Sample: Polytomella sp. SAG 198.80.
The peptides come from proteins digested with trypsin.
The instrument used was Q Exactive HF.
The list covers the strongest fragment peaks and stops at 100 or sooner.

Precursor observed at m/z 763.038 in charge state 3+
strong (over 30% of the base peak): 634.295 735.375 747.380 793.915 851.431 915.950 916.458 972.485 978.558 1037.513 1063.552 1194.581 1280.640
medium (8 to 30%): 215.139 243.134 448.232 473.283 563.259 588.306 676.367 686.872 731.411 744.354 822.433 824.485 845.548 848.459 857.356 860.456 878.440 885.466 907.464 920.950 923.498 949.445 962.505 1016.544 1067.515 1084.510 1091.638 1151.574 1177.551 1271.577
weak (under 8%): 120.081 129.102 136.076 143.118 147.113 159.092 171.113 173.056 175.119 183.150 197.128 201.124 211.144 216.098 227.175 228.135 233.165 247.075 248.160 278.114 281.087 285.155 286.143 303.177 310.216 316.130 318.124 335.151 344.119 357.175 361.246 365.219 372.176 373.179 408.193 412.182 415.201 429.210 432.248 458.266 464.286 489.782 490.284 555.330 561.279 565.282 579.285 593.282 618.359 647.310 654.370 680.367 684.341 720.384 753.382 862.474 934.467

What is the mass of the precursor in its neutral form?
First m/z − 1.00728, then × 3: 2286.092 Da.

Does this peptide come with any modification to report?
Yes: carbamidomethylation on C20.

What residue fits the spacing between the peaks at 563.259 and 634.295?
The gap is 71.036, which matches alanine (A), residue mass 71.037.

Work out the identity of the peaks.
| m/z | ion |
|---|---|
| 173.056 | b2 |
| 175.119 | y1 |
| 228.135 | int(AVG) |
| 285.155 | int(GNI) |
| 318.124 | y2-NH3 |
| 335.151 | y2 |
| 344.119 | b4 |
| 357.175 | int(NIE) |
| 448.232 | y3 |
| 563.259 | y4 |
| 634.295 | y5 |
| 686.872 | y12²⁺ |
| 735.375 | y13-H2O²⁺ |
| 747.380 | y6 |
| 793.915 | y14²⁺ |
| 851.431 | y15²⁺ |
| 860.456 | y7 |
| 915.950 | y16²⁺ |
| 916.458 | y16²⁺ 13C |
| 972.485 | y17²⁺ |
| 1016.544 | y9 |

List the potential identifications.
1. GDGNIEDVDREAVGLLADLC[Carbamidomethyl]R [firm]

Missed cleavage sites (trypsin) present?
The number of missed sites is 1: after R10.

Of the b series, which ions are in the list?
b2 and b4.

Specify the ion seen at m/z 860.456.
Identity of m/z 860.456: y7 - the last 7 residues (LLADLCR), charge 1+.

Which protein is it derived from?
Importin N-terminal domain-containing protein (PPAR00522_LOCUS17982, A0A7S0VBW1, Polytomella parva), residues 825 to 845.